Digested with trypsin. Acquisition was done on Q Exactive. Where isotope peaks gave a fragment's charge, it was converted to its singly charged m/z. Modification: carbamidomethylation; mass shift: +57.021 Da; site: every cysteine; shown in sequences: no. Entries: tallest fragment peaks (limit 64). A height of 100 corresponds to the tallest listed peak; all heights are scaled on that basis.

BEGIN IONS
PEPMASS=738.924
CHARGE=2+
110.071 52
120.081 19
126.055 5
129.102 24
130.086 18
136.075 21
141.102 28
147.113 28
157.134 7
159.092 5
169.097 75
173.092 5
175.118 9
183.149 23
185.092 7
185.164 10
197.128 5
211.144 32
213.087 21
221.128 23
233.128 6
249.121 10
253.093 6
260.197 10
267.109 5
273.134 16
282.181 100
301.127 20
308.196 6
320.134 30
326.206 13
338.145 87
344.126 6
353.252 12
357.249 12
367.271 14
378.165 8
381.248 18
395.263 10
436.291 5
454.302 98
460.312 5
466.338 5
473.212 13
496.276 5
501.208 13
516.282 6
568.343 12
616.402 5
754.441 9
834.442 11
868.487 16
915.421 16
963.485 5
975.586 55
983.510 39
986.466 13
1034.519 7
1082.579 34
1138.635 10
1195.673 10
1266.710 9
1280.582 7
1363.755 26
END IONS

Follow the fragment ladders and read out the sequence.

Precursor (2+) at m/z 738.924: neutral mass 1475.833 Da.

y ions: C-terminus first, starting mass water plus a proton (19.018):
y1 147.113: +128.095 = K
y2 260.197: +113.084 = L/I
y3 357.249: +97.052 = P
y4 454.302: +97.053 = P
y5 568.343: +114.041 = N
y 754.441: +186.098 = a mass that would fit W, or S + V
y 868.487: +114.046 = N
y 983.510: +115.023 = D
y 1082.579: +99.069 = V
y 1195.673: +113.094 = L/I
y 1266.710: +71.037 = A
y 1363.755: +97.045 = P
Mass difference, last y ion to MH+: 113.09 = L/I

From a start of one proton (1.007), the b ions read from the N-terminal end:
b2 211.144: +210.137 = a mass that would fit L/I + P
b3 282.181: +71.037 = A
b4 395.263: +113.082 = L/I

The steps fix LPALVDN[186.098]NPPLK, where a mass stands for residues that they leave open. L stands for leucine or isoleucine, which have the same mass.

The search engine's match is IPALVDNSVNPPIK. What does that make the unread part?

The gap of 186.098 is SV, calculated 186.100.
Calculated mass 1475.835 Da; observed 1475.833 Da.

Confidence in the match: near certain, 99%
Marked peaks: 129.102 [y1-H2O], 130.086 [y1-NH3], 147.113 [y1], 183.149 [a2], 211.144 [b2], 260.197 [y2], 282.181 [b3], 308.196 [internal-PPI], 357.249 [y3], 367.271 [a4], 381.248 [internal-PALV], 395.263 [b4], 436.291 [y4-H2O], 454.302 [y4], 496.276 [internal-PALVD], 568.343 [y5], 754.441 [y7], 868.487 [y8], 983.510 [y9], 1082.579 [y10], 1195.673 [y11], 1266.710 [y12], 1363.755 [y13]